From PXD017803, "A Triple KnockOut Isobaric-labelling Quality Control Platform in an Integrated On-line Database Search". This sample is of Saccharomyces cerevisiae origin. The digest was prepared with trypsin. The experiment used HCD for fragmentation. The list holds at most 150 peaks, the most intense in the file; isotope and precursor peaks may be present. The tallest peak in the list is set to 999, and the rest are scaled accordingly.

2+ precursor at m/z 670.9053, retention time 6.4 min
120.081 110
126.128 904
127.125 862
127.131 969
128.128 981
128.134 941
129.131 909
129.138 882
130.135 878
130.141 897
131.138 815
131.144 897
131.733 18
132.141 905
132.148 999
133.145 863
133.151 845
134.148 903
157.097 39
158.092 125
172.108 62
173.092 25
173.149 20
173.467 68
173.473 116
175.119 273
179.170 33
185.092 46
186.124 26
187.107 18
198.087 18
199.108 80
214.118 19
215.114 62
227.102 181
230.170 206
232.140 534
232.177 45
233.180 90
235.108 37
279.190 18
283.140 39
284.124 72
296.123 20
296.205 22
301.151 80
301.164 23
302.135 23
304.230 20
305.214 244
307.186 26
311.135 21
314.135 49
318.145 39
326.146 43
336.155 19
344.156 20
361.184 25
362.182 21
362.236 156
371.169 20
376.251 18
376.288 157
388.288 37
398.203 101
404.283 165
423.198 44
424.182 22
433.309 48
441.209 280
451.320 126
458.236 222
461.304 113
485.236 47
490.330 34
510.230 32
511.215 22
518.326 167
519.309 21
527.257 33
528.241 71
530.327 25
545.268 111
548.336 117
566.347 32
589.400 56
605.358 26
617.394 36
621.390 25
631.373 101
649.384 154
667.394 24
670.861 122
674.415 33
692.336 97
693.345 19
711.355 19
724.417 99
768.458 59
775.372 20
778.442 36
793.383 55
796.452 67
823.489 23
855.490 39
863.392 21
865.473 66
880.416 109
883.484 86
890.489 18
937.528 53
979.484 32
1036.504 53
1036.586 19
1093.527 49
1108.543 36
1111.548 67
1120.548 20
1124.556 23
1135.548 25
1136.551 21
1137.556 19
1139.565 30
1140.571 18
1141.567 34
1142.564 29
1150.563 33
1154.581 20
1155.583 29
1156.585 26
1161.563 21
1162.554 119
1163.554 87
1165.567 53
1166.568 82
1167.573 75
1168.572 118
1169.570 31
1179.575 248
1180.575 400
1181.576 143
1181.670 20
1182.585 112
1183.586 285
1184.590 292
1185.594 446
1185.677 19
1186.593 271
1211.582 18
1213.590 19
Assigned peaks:
451.320 y1
566.347 y2
667.394 y3
724.417 y4
823.489 y5
937.528 y6
404.283 b1
518.326 b2
617.394 b3
674.415 b4
890.489 b6
433.309 y1-H2O
548.336 y2-H2O
649.384 y3-H2O
376.288 a1
490.330 a2
589.400 a3
305.214 cleaved tag
Best hit: (itraq8)-VNVGTDK(itraq8)
How sure: 90%
Alternatives: n/a
Mods: an iTRAQ 8-plex tag on the N-terminus and an iTRAQ 8-plex tag on K7
Error: +3.0 ppm
From protein: RNA polymerase-associated protein RTF1 (RTF1, P53064)
Measured neutral mass: 1339.796 Da